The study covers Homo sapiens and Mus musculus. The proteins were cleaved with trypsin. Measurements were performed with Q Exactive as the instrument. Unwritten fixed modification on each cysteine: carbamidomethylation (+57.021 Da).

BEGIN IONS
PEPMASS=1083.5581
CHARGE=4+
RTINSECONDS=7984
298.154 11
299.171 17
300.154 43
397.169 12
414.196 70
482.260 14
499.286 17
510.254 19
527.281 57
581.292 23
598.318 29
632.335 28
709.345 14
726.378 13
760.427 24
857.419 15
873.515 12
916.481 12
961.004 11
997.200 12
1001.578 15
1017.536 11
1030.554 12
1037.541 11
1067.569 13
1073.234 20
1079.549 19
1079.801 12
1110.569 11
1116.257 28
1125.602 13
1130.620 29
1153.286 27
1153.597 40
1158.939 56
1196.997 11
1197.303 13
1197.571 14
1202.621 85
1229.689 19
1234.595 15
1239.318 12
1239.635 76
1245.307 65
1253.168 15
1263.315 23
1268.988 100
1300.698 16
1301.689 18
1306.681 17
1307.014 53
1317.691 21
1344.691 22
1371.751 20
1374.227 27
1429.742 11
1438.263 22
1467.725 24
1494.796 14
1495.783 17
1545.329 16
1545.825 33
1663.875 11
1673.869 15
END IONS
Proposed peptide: DALNLAQMQEQTLQLEQQSKLKEYEAAVEQLKSEQIR (0.99)
Modifications: none; Matched intensity: 73%; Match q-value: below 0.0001; From protein: ATPase family AAA domain-containing protein 3A (ATAD3A, Q9NVI7); Position in protein: 73-109; Protein's organism: Homo sapiens; Observed mass: 4330.203 Da; Stretches of unproven order: D1-L3, Q17-K20, K22-E23, Y24-E25, S33-R37
Assigned peaks:
m/z 299.17: int(ALN)
m/z 300.15: b3
m/z 397.17: b4-NH3
m/z 414.20: b4
m/z 499.29: a5
m/z 510.25: b5-NH3
m/z 527.28: b5
m/z 581.29: b6-NH3
m/z 598.32: b6
m/z 632.34: y5
m/z 709.35: b7-NH3
m/z 726.38: b7
m/z 760.43: y6
m/z 857.42: b8
m/z 873.52: y7
m/z 916.48: y23³⁺
m/z 961.00: y16²⁺
m/z 1001.58: y8
m/z 1017.54: y17²⁺
m/z 1030.55: y26³⁺
m/z 1073.23: y27³⁺
m/z 1116.26: y28³⁺
m/z 1130.62: y9
m/z 1158.94: y29³⁺
m/z 1202.62: y30³⁺
m/z 1229.69: y10
m/z 1245.31: y31³⁺
m/z 1253.17: y21²⁺
m/z 1268.99: y32³⁺
m/z 1306.68: y33³⁺
m/z 1307.01: y33³⁺+i
m/z 1317.69: y22²⁺
m/z 1344.69: y34³⁺
m/z 1371.75: y12
m/z 1374.23: y23²⁺
m/z 1429.74: y24-NH3²⁺
m/z 1438.26: y24²⁺
m/z 1494.80: y25²⁺
m/z 1545.33: y26²⁺
m/z 1545.83: y26²⁺+i
m/z 1663.88: y14
m/z 1673.87: y28²⁺